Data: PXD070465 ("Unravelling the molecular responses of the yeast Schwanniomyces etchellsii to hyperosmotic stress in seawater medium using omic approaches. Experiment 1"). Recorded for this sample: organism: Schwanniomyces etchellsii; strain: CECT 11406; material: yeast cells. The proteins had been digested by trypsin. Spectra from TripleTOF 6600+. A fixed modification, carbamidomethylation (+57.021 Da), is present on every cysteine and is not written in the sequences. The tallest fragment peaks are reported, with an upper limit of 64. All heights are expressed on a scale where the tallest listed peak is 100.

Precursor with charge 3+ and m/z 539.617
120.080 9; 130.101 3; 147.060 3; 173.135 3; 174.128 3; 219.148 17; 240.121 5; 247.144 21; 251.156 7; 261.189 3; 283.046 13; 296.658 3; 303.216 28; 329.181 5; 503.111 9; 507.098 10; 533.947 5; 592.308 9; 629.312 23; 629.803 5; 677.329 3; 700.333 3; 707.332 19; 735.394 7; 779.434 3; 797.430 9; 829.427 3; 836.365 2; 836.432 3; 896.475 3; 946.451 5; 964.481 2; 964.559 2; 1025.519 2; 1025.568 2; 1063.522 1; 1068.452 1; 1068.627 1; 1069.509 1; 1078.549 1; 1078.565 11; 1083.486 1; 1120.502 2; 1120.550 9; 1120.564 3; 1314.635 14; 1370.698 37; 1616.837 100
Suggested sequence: FVIHGDKIDSSDKR
Conf.: near certain
PTMs: none | Molecular formula: C70H113N21O23 | Explained intensity: 71% | Neutral mass: 1615.829 Da | Residues whose order the peaks leave open: D6-K7, S10-D12, K13-R14
Peak labels:
* 120.080 = imm F
* 219.148 = a2
* 247.144 = b2
* 296.658 = y5^2+
* 303.216 = y2
* 533.947 = prec-NH3^3+
* 592.308 = y5
* 629.312 = y11^2+
* 677.329 = y12-NH3^2+
* 707.332 = y6
* 735.394 = y13^2+
* 779.434 = b7-H2O
* 797.430 = b7
* 1063.522 = y9
* 1120.564 = y10
* 1314.635 = b12
* 1370.698 = y12
* 1616.837 = prec